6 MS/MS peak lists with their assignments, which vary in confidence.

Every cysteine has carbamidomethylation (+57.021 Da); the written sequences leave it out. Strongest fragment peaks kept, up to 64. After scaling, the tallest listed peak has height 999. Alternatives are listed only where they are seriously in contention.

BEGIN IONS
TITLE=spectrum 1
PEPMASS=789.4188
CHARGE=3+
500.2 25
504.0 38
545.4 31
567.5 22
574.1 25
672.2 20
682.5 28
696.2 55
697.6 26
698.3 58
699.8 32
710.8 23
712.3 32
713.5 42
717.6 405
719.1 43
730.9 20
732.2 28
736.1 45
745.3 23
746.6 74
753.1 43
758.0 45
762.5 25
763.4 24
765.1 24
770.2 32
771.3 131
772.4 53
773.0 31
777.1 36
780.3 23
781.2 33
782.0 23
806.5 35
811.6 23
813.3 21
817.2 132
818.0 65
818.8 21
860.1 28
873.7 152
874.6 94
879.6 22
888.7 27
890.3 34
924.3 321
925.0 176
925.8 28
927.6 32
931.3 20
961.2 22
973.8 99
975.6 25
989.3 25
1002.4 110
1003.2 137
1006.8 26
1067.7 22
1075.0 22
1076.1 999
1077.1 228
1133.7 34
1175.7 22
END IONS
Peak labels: -
Hits: no reliable match
Observed mass: 2365.235 Da

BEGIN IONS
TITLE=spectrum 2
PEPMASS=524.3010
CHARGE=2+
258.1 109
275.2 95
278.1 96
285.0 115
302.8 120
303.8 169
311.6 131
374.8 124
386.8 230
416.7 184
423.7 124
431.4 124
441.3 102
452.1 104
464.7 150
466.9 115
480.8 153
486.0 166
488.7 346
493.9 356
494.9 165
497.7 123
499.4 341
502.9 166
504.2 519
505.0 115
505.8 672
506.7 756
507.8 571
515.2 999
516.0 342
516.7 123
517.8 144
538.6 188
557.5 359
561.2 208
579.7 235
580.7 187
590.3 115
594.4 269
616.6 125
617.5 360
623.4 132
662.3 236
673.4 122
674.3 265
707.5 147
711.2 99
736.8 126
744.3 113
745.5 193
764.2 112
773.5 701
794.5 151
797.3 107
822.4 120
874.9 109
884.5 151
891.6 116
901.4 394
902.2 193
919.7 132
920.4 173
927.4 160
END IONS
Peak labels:
ion	m/z
y2	275.2
y4	431.4
y6	707.5
y7	794.5
y8	891.6
b4	504.2
b5	617.5
b6	674.3
b7	773.5
b8	901.4
y2-NH3	258.1
b8-NH3	884.5
precursor-H2O 2+	515.2
b8 13C	902.2
Hits:
* RPSYLGVQK (firm, 98%)
Explained intensity: 30% | Backbone bonds with an ion: 8 of 8 | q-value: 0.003 | Protein: DUF1499 domain-containing protein (KP509_28G004600, A0A8T2RBN4) | Observed mass: 1046.587 Da | Order not fixed by the main ion series: none

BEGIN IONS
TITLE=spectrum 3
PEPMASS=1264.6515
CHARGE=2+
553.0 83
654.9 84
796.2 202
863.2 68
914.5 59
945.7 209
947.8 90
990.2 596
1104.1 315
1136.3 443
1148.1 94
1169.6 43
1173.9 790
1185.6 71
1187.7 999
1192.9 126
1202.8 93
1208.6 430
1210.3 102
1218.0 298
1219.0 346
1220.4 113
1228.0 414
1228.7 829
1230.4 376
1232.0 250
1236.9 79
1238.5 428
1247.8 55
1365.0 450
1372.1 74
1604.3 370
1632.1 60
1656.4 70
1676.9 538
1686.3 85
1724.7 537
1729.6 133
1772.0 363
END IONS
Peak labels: -
Hits: not identified
Observed mass: 2527.288 Da

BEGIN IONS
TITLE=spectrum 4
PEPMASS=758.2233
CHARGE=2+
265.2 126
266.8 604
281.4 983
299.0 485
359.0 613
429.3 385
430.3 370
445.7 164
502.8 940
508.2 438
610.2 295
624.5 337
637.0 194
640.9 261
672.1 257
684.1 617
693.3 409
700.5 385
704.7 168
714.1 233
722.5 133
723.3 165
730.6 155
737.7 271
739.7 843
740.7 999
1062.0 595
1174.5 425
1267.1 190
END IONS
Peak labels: -
Hits: unidentified
Observed mass: 1514.432 Da

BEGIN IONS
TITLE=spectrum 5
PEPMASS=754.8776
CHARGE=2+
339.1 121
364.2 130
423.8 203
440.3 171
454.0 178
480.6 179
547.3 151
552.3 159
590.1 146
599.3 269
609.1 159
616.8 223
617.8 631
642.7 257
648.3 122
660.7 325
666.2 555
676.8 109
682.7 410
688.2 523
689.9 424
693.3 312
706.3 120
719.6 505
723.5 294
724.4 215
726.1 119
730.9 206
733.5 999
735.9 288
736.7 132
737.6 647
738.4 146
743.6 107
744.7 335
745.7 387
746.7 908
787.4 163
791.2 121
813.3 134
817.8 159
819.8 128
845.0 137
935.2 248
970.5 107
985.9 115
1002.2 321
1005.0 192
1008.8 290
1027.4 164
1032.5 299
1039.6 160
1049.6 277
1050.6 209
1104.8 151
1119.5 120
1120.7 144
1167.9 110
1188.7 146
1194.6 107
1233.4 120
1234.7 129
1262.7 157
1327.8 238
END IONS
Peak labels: -
Hits: unassigned
Observed mass: 1507.741 Da

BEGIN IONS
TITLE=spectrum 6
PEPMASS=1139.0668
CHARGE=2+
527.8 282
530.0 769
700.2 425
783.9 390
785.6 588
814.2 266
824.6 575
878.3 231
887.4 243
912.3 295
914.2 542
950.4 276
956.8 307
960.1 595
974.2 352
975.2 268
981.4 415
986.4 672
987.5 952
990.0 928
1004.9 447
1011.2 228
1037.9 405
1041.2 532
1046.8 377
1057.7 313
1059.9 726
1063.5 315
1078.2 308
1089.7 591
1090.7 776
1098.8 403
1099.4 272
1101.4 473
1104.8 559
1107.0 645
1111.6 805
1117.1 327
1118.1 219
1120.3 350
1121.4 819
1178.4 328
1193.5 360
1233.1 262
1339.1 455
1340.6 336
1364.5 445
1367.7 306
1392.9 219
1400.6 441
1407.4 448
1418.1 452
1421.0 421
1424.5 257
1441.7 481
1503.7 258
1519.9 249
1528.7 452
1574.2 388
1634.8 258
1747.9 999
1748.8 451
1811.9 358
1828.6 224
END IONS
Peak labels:
ion	m/z
y6	530.0
y10	986.4
y14	1364.5
b8	814.2
b15	1519.9
b17	1747.9
y16-NH3	1503.7
y17 or b16	1634.8
b17 13C	1748.8
Hits:
* STLELVNGVSFGSLDDIPGDGGK (tentative, 60%)
* something else (tentative, 40%)
Observed mass: 2276.119 Da

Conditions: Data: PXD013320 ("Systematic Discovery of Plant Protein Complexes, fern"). This one is from Ceratopteris richardii. The sample was digested using trypsin. Data were collected on Orbitrap Fusion. Fragment tolerance: 0.5 m/z.